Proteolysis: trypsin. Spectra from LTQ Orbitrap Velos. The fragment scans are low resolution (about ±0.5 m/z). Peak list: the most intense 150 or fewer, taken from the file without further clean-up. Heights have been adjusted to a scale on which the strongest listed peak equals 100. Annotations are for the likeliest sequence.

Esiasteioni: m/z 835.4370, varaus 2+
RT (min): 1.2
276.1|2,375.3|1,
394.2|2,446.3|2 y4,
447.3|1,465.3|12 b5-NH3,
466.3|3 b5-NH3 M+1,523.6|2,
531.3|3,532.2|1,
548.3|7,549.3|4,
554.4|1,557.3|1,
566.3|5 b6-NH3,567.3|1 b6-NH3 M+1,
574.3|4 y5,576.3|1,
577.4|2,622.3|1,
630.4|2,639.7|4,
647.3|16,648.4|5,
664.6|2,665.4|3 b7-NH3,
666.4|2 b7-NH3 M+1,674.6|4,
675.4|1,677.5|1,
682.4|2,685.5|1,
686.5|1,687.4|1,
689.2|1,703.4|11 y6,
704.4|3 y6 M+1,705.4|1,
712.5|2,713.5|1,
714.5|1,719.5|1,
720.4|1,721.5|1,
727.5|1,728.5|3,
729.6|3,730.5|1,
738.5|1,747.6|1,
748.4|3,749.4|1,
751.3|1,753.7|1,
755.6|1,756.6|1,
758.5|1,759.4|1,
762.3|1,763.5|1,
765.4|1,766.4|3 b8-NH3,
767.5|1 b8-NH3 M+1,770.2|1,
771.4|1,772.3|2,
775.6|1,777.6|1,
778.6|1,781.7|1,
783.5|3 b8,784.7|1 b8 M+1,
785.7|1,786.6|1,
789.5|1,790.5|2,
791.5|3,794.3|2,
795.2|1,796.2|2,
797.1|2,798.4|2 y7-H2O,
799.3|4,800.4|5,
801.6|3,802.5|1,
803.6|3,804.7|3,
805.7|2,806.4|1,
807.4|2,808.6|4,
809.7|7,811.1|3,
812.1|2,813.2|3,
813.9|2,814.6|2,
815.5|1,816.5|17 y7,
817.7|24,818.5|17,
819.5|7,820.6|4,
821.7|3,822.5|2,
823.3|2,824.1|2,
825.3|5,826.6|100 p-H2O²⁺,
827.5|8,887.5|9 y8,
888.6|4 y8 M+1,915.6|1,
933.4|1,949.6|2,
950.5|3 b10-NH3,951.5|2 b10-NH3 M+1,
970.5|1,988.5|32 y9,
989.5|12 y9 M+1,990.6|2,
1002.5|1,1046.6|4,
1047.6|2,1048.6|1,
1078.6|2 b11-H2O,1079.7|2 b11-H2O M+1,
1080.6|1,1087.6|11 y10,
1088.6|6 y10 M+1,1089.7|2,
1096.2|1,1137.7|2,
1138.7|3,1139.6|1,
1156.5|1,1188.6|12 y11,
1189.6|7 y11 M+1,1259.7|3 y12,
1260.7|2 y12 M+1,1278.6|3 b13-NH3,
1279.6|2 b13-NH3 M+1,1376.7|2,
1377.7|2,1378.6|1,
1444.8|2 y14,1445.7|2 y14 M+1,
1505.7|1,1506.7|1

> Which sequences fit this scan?
QPANATVTAIEQAVEK
Chance of being right: 99%

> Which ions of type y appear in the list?
y4, y5, y6, y7, y8, y9, y10, y11, y12 and y14.

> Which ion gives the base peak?
m/z 826.6 represents p-H2O²⁺, namely the whole peptide after loss of water.

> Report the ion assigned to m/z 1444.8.
The signal at m/z 1444.8 is annotated y14: the last 14 residues (ANATVTAIEQAVEK), charge 1+.

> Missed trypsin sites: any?
Count: 0.